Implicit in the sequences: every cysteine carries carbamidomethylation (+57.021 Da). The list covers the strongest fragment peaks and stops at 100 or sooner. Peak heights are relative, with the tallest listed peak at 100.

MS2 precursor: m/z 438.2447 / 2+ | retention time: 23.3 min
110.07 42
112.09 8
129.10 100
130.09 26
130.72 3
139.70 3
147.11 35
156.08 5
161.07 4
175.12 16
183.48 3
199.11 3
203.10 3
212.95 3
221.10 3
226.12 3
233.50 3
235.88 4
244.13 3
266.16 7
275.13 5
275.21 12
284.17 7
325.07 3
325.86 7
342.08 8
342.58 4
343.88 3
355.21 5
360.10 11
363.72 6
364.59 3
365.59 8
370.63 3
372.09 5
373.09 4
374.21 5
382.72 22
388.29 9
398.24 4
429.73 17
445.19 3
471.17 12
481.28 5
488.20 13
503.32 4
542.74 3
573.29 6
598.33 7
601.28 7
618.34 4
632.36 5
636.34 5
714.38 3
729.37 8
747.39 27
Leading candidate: KDEDIKK
Posterior probability: 99%
Mods: none | Precursor mass error: -1.3 ppm | Bond coverage: 6 of 6 | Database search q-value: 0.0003 | Neutral mass: 874.475 Da | Order taken from the database: none
Peak annotations: 129.10 y1-H2O, 130.09 y1-NH3, 147.11 y1, 226.12 b2-H2O, 244.13 b2, 275.21 y2, 360.10 internal DED, 388.29 y3, 429.73 parent-NH3²⁺, 471.17 b4-NH3, 488.20 b4, 503.32 y4, 573.29 a5, 601.28 b5, 632.36 y5, 729.37 b6, 747.39 y6

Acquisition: Peptides were generated by digestion with trypsin. Instrument: Orbitrap Exploris 480, HCD.